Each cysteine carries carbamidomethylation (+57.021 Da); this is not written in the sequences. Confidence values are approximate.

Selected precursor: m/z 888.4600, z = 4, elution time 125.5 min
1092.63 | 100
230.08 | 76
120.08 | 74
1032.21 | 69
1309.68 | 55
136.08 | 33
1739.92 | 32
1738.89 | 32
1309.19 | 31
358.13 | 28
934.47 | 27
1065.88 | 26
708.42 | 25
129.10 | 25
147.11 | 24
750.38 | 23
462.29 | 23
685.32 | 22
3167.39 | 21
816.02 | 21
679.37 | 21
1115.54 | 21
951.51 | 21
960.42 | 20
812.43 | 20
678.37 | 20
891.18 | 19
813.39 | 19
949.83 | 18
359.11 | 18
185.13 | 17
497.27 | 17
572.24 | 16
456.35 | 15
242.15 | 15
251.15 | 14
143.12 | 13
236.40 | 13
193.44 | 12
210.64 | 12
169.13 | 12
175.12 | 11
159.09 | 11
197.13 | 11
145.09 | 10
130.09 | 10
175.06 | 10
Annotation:
* 147.11 = y1
* 462.29 = y4
* 708.42 = y6
* 951.51 = y8
* 1738.89 = y14
* 230.08 = b2
* 358.13 = b3
* 934.47 = b8
* 129.10 = y1-H2O
* 130.09 = y1-NH3
* 1309.68 = y11-NH3
* 812.43 = y13-H2O^2
* 120.08 = Imm-F
* 136.08 = Imm-Y
* 159.09 = Imm-W
First choice: DNQVVQLHPSTVLDHKPEWVLYNEFVLTTK via the M+1 peak
Est. probability: 80%
Other possibilities: n/a

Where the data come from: Species sampled: Homo sapiens. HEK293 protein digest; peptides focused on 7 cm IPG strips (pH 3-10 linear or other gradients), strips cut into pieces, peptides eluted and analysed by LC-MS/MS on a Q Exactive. Conditions of this sample: run type: fraction series; strain: HEK293; material: cells; dose: 1 mg peptide; fraction: 03. Digested with trypsin. Fragmentation mode: HCD.